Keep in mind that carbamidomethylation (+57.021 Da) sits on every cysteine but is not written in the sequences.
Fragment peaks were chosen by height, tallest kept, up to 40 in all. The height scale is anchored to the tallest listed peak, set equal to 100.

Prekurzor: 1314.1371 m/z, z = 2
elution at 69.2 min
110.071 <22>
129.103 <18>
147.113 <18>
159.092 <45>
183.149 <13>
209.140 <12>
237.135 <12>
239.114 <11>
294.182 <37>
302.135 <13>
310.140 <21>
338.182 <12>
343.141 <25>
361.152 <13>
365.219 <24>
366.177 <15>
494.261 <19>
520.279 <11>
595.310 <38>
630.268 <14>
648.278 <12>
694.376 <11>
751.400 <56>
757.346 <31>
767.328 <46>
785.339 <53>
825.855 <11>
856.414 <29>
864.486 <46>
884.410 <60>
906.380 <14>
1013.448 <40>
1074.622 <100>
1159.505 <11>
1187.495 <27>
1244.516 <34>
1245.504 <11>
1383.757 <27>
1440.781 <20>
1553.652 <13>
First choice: [Carbamyl]-SSWWTHVEMGPPDPILGVTEAFK (near certain, 99%)
Molecular formula: C121H175N29O35S
Error: +2.7 ppm
From protein: Aspartate aminotransferase, mitochondrial (GOT2, P00505)
Annotation: imm. H at 110.07, y1-H2O at 129.10, y1 at 147.11, imm. W at 159.09, internal-HV-CO at 209.14, internal-HV at 237.14, internal-TH at 239.11, y2 at 294.18, internal-TEA at 302.14, internal-PPD at 310.14, internal-THV at 338.18, y3 at 365.22, internal-HVE at 366.18, y4 at 494.26, internal-PPDPI at 520.28, y5 at 595.31, y6 at 694.38, y7 at 751.40, b14 2+ at 825.86, y8 at 864.49, y10 at 1074.62, a9 at 1159.51, b9 at 1187.50, b10 at 1244.52, y13 at 1383.76, y14 at 1440.78, b13 at 1553.65

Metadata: The sample originates from Homo sapiens. Recorded for this sample: clinical group: histologically normal; time: adult; material: heart; extract: SDS-PAGE gel protein fractionation; method: gel fractionation, LTQ Orbitrap Velos; fraction: 11. Tandem mass spectra were obtained by HCD.